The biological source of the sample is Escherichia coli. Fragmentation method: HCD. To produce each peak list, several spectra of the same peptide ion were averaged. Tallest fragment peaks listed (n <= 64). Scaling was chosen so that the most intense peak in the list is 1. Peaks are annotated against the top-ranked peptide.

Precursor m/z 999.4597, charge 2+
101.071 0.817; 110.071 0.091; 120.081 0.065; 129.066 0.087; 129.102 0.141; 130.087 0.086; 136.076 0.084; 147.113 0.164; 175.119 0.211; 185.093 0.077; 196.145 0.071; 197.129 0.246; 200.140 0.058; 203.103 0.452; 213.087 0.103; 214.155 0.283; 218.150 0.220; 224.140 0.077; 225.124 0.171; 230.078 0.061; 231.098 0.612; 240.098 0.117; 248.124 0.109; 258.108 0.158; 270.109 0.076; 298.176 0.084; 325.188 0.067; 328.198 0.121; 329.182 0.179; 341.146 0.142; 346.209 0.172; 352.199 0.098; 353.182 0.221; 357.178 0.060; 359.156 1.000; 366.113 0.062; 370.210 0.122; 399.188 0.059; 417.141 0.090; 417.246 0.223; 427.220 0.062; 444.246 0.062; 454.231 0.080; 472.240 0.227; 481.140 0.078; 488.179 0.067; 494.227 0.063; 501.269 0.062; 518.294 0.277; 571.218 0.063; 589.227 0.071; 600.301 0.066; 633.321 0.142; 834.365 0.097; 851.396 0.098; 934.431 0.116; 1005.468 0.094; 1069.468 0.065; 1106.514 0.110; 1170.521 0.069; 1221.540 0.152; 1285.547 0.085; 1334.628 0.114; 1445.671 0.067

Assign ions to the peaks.
y1 147.11 | y2 218.15 | y3 346.21 | y4 417.25 | y5 518.29 | y6 633.32 | y7 851.40 | y9 1069.47 | y10 1170.52 | y11 1285.55 | b2 231.10 | b3 359.16 | b4 472.24 | b5 600.30 | y1-H2O 129.10 | y1-NH3 130.09 | y2-H2O 200.14 | y3-H2O 328.20 | y3-NH3 329.18 | y5-NH3 501.27 | y7-NH3 834.37 | y8-CH4SO 934.43 | y9-CH4SO 1005.47 | y10-CH4SO 1106.51 | y11-CH4SO 1221.54 | y12-CH4SO 1334.63 | b2-H2O 213.09 | b3-H2O 341.15 | b4-H2O 454.23 | a2 203.10 | a4 444.25 | EQ-H2O internal 240.10 | EQ internal 258.11 | QLD internal 357.18 | M[+15.9949]W[+31.9898] internal 366.11 | QLQ internal 370.21 | M[+15.9949]W[+31.9898]D internal 481.14 | Imm-Q 101.07

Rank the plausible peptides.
{"TEQLQLDTAM[+15.9949]W[+31.9898]DTAQAK": 0.99}

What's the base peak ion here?
m/z 359.156, ion b3, the first 3 residues (TEQ), charge 1+.

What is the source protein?
D-galactose/methyl-galactoside binding periplasmic protein MglB (mglB, P0AEE5), residues 196 to 212.